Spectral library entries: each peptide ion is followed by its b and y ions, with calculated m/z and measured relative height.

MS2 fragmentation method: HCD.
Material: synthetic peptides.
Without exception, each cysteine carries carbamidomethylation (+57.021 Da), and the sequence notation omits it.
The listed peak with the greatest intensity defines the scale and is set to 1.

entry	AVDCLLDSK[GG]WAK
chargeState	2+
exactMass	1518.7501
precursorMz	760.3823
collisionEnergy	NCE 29
147.113 | 0.15 "y1" / 171.113 | 0.22 "b2" / 218.150 | 0.15 "y2" / 286.140 | 0.19 "b3" / 404.229 | 0.19 "y3" /
446.170 | 0.14 "b4" / 559.254 | 0.12 "b5" / 617.816 | 0.10 "y9++" / 646.367 | 0.10 "y4" / 672.339 | 0.06 "b6" /
675.330 | 0.18 "y10++" / 733.399 | 0.37 "y5" / 787.365 | 0.05 "b7" / 848.426 | 0.77 "y6" / 961.510 | 1.00 "y7" /
1074.594 | 0.36 "y8" / 1234.625 | 0.21 "y9" / 1349.652 | 0.36 "y10"

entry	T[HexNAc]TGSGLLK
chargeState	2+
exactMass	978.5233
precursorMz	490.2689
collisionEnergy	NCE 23
147.113 | 0.04 "y1" / 260.197 | 0.08 "y2" / 338.205 | 0.04 "y7++" / 430.302 | 0.03 "y4" / 517.334 | 0.07 "y5" /
574.356 | 1.00 "y6" / 675.404 | 0.16 "y7"

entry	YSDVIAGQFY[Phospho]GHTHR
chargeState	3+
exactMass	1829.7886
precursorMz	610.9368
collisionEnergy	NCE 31
175.119 | 0.19 "y1" / 251.103 | 0.19 "b2" / 312.178 | 0.12 "y2" / 366.130 | 0.47 "b3" / 413.226 | 0.17 "y3" /
425.671 | 0.03 "y6++" / 465.198 | 0.15 "b4" / 499.206 | 0.16 "y7++" / 550.284 | 0.09 "y4" / 591.746 | 0.67 "y9++" /
607.306 | 0.23 "y5" / 627.264 | 1.00 "y10++" / 683.806 | 0.66 "y11++" / 733.340 | 0.19 "y12++" / 790.854 | 0.33 "y13++" /
834.370 | 0.31 "y14++" / 850.336 | 0.20 "y6" / 997.404 | 0.33 "y7" / 1182.484 | 0.25 "y9" / 1253.521 | 0.20 "y10"

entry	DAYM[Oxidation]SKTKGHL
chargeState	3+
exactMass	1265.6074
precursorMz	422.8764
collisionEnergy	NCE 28
132.102 | 0.03 "y1" / 187.071 | 0.17 "b2" / 269.161 | 0.03 "y2" / 278.166 | 0.01 "y5++" / 326.182 | 0.04 "y3" /
350.135 | 0.02 "b3" / 385.730 | 0.09 "y7++" / 454.277 | 0.02 "y4" / 459.247 | 0.31 "y8++" / 540.779 | 1.00 "y9++" /
555.325 | 0.06 "y5" / 568.264 | 0.03 "b10++" / 576.298 | 0.13 "y10++" / 683.420 | 0.02 "y6" / 770.452 | 0.09 "y7"

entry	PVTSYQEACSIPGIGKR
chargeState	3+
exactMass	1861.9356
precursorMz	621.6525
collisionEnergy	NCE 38
175.119 | 0.14 "y1" / 197.128 | 0.08 "b2" / 298.176 | 0.06 "b3" / 303.214 | 0.01 "y2" / 314.200 | 0.16 "y6++" /
360.235 | 0.08 "y3" / 385.208 | 0.05 "b4" / 473.319 | 0.04 "y4" / 530.341 | 0.17 "y5" / 548.271 | 0.06 "b5" /
627.394 | 1.00 "y6" / 676.330 | 0.07 "b6" / 740.478 | 0.05 "y7" / 805.373 | 0.11 "b7" / 827.510 | 0.10 "y8" /
876.410 | 0.04 "b8" / 987.540 | 0.09 "y9" / 1058.578 | 0.07 "y10" / 1187.620 | 0.04 "y11"

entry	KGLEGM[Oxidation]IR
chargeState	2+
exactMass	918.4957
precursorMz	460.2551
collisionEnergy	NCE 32
175.119 | 0.11 "y1" / 186.124 | 0.06 "b2" / 288.203 | 0.04 "y2" / 299.208 | 0.04 "b3" / 428.250 | 1.00 "b4" /
485.272 | 0.01 "b5" / 492.260 | 0.18 "y4" / 621.302 | 0.22 "y5" / 632.307 | 0.02 "b6" / 734.387 | 0.15 "y6" /
745.391 | 0.01 "b7" / 791.408 | 0.63 "y7"

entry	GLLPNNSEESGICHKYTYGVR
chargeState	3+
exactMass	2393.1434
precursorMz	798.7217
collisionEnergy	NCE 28
171.113 | 0.14 "b2" / 175.119 | 0.03 "y1" / 284.197 | 0.08 "b3" / 494.272 | 0.01 "y4" / 592.287 | 0.03 "y9++" /
595.320 | 0.03 "y5" / 720.856 | 0.07 "y12++" / 758.383 | 0.08 "y6" / 785.378 | 0.07 "y13++" / 849.899 | 0.07 "y14++" /
886.478 | 0.04 "y7" / 893.415 | 0.13 "y15++" / 950.436 | 0.17 "y16++" / 950.947 | 0.14 "b17++" / 1007.458 | 0.14 "y17++" /
1023.537 | 0.03 "y8" / 1055.984 | 1.00 "y18++" / 1112.526 | 0.03 "y19++" / 1183.568 | 0.03 "y9" / 1353.673 | 0.01 "y11"

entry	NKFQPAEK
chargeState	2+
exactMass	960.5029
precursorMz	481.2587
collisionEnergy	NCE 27
147.113 | 0.16 "y1" / 243.145 | 0.19 "b2" / 276.155 | 0.05 "y2" / 347.193 | 0.02 "y3" / 390.214 | 0.13 "b3" /
408.206 | 0.01 "b7++" / 424.237 | 0.24 "y7++" / 444.245 | 0.49 "y4" / 518.272 | 0.11 "b4" / 572.304 | 0.16 "y5" /
686.362 | 0.03 "b6" / 719.372 | 1.00 "y6" / 815.405 | 0.06 "b7" / 847.467 | 0.02 "y7"

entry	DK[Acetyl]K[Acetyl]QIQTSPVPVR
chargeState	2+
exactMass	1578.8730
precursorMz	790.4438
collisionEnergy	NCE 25
175.119 | 0.10 "y1" / 286.140 | 0.68 "b2" / 371.240 | 1.00 "y3" / 456.245 | 0.59 "b3" / 567.361 | 0.44 "y5" /
584.304 | 0.35 "b4" / 654.393 | 0.43 "y6" / 697.388 | 0.44 "b5" / 732.930 | 0.05 "y12++" / 755.441 | 0.49 "y7" /
825.446 | 0.11 "b6" / 883.500 | 0.81 "y8" / 926.494 | 0.17 "b7" / 996.584 | 0.56 "y9" / 1013.526 | 0.12 "b8" /
1124.642 | 0.62 "y10" / 1209.647 | 0.22 "b10" / 1294.748 | 0.30 "y11" / 1405.769 | 0.02 "b12"

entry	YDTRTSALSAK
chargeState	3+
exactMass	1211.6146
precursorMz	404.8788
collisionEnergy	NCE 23
147.113 | 0.02 "y1" / 209.637 | 0.01 "y4++" / 218.150 | 0.01 "y2" / 279.098 | 0.07 "b2" / 305.182 | 0.05 "y3" /
362.667 | 0.01 "b6++" / 417.246 | 0.02 "y8++" / 418.266 | 0.05 "y4" / 467.769 | 0.64 "y9++" / 489.303 | 0.03 "y5" /
525.283 | 1.00 "y10++" / 576.335 | 0.01 "y6" / 795.363 | 0.02 "b7"

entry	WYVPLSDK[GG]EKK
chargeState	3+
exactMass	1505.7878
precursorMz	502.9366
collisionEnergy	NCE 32
147.113 | 0.09 "y1" / 275.208 | 0.07 "y2" / 323.698 | 0.03 "y4++" / 350.150 | 0.13 "b2" / 381.211 | 0.01 "y5++" /
404.250 | 0.02 "y3" / 424.727 | 0.05 "y6++" / 449.218 | 0.02 "b3" / 481.269 | 0.05 "y7++" / 529.796 | 1.00 "y8++" /
579.330 | 0.18 "y9++" / 646.388 | 0.07 "y4" / 660.862 | 0.05 "y10++" / 761.415 | 0.08 "y5" / 848.447 | 0.33 "y6" /
961.531 | 0.15 "y7" / 1058.584 | 0.28 "y8"